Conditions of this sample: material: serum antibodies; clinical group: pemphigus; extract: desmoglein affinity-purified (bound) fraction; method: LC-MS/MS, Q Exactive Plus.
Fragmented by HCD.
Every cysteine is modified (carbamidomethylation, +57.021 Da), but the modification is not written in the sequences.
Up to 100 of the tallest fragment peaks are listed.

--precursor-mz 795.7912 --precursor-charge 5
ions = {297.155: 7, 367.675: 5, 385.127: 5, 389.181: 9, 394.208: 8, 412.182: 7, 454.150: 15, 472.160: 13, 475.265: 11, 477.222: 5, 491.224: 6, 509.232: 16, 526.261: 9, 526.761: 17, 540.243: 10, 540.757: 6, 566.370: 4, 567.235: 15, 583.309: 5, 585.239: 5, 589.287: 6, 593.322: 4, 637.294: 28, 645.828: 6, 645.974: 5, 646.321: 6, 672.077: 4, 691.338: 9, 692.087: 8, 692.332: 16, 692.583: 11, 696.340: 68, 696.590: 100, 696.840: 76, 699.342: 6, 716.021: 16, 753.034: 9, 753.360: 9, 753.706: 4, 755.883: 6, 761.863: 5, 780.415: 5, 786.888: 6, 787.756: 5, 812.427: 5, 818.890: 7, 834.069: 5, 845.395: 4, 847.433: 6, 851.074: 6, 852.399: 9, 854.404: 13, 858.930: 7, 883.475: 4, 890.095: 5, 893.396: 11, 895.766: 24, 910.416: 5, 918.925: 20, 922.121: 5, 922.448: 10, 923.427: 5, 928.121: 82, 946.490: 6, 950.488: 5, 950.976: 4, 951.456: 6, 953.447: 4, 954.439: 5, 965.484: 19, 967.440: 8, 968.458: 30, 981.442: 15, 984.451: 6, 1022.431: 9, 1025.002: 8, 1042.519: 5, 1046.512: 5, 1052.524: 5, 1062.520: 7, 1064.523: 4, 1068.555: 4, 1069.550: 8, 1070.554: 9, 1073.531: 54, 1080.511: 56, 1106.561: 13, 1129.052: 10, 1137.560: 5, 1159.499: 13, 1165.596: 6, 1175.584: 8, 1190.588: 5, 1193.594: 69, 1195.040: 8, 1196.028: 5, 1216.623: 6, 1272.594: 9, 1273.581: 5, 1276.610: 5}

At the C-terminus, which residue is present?
Arginine [R].

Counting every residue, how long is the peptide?
36 residues in total.

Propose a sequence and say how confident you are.
LDGSEVGHWVLPPAQDQPLVEANHLLHESDTDKDGR (firm)

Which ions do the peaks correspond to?
297.155: int PAQ, 389.181: b(8)-H2O(2+), 394.208: int PPAQ, 412.182: int PAQD, 475.265: y(4), 491.224: b(9)(2+), 509.232: int PPAQD, 540.243: int PAQDQ, 540.757: b(10)(2+), 637.294: int PPAQDQ, 645.828: b(12)(2+), 645.974: y(17)(3+), 691.338: y(6), 716.021: y(19)(3+), 753.360: y(13)-NH3(2+), 761.863: y(13)(2+), 818.890: y(14)(2+), 845.395: y(15)-H2O(2+), 854.404: y(15)(2+), 893.396: y(8), 895.766: y(24)(3+), 910.416: y(16)-NH3(2+), 918.925: y(16)(2+), 928.121: y(25)(3+), 953.447: a(9), 968.458: y(17)(2+), 981.442: b(9), 1022.431: y(9), 1025.002: y(18)(2+), 1064.523: y(19)-H2O(2+), 1073.531: y(19)(2+), 1080.511: b(10), 1129.052: y(20)-NH3(2+), 1137.560: y(20)(2+), 1159.499: y(10), 1165.596: a(11), 1175.584: b(11)-H2O, 1193.594: b(11), 1272.594: y(11)

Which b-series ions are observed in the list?
b9, b10, b11 and b12.